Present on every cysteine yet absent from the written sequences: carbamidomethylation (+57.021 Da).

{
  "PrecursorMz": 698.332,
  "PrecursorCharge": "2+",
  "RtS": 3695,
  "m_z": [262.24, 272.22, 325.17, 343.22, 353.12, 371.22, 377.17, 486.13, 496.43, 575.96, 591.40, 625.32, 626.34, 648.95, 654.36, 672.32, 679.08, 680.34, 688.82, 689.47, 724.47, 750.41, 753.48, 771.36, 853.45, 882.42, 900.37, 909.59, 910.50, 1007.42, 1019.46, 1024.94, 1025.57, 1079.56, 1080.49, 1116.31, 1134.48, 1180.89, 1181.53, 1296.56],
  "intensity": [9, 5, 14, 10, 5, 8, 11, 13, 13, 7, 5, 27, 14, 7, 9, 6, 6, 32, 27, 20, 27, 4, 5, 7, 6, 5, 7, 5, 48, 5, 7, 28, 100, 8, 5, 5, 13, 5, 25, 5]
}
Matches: {"VDGVDGEVELDDK[Label:13C(6)]": 0.99}
Modifications: a heavy SILAC label on K13
Formula: C51[13C]6H92N14O26
Theoretical neutral mass: 1394.6508 Da
Bonds covered: 9 of 12
Protein: Glycine--tRNA ligase 1, mitochondrial (GRS1, P38088)
Position in protein: 497-509
Stretches of unproven order: L10-K13
Ion assignments: 272.22: b3, 343.22: a4, 353.12: b4-H2O, 371.22: b4, 486.13: b5, 496.43: y4, 591.40: y11 2+, 625.32: y5, 626.34: y5 13C, 648.95: y12 2+, 654.36: b7-H2O, 672.32: b7, 689.47: precursor-H2O 2+, 724.47: y6, 753.48: b8-H2O, 771.36: b8, 853.45: y7, 882.42: b9-H2O, 900.37: b9, 910.50: y8, 1007.42: y9-H2O, 1025.57: y9, 1181.53: y11, 1296.56: y12

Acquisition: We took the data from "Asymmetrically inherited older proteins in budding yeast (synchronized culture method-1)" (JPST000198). The specimen is from Saccharomyces cerevisiae. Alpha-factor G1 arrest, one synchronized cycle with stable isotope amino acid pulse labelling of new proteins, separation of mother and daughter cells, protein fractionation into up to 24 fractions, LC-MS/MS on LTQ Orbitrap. Sample conditions: material: daughter cells; treatment: alpha-factor synchronization; time: one cell cycle after G1 release; fraction: fraction 1. Protease: trypsin. What were the spectra measured on? LTQ Orbitrap. Expect fragment mass errors of up to 0.5 m/z.